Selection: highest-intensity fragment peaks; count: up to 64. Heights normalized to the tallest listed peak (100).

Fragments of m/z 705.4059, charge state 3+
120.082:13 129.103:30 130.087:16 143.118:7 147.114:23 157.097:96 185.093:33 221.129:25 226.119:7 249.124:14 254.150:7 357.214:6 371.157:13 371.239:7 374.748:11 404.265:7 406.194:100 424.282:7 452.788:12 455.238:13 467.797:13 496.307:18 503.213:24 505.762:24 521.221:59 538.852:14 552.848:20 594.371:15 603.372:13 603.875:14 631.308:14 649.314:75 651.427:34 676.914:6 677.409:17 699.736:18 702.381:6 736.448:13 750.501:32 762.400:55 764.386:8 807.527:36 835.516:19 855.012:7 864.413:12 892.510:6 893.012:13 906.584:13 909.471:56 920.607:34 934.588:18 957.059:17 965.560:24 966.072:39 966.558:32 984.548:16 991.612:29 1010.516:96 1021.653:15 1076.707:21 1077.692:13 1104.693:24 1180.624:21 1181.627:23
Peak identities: 147.114 [y1+]; 406.194 [y4+]; 521.221 [y5+]; 649.314 [y6+]; 762.400 [y7+]; 909.471 [y8+]; 455.238 [y8++]; 1010.516 [y9+]; 505.762 [y9++]; 1180.624 [y11+]; 965.560 [y18++]; 185.093 [b2+]; 736.448 [b7+]; 835.516 [b8+]; 934.588 [b9+]; 467.797 [b9++]; 991.612 [b10+]; 496.307 [b10++]; 1104.693 [b11+]; 552.848 [b11++]; 603.372 [b12++]; 676.914 [b13++]; 855.012 [b16++]; 984.548 [b19++]; 129.103 [y1-H2O+]; 130.087 [y1-NH3+]; 503.213 [y5-H2O+]; 631.308 [y6-H2O+]; 957.059 [y18-NH3++]; 594.371 [b12-H2O++]; 157.097 [a2+]; 254.150 [a3+]; 807.527 [a8+]; 699.736 [precursor-NH3+++]; 221.129 [int. TF-CO]; 249.124 [int. TF]; 357.214 [int. IKD]; 651.427 [int. PKRGLV]; 120.082 [imm F]; 603.875 [b12++ M+1]; 1181.627 [y11+ M+1]
Interpretation: SPPKRGLVVGITFIKDSGDK (99%)
Modified residues: none; Chemical formula: C95H160N26O28; Error: +3.0 ppm; Protein: KICSTOR complex protein kaptin (KPTN, Q9Y664); Protein's organism: Homo sapiens

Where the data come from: Sample source (organism): Homo sapiens. Protein cleavage by trypsin. How were the ions fragmented? By HCD.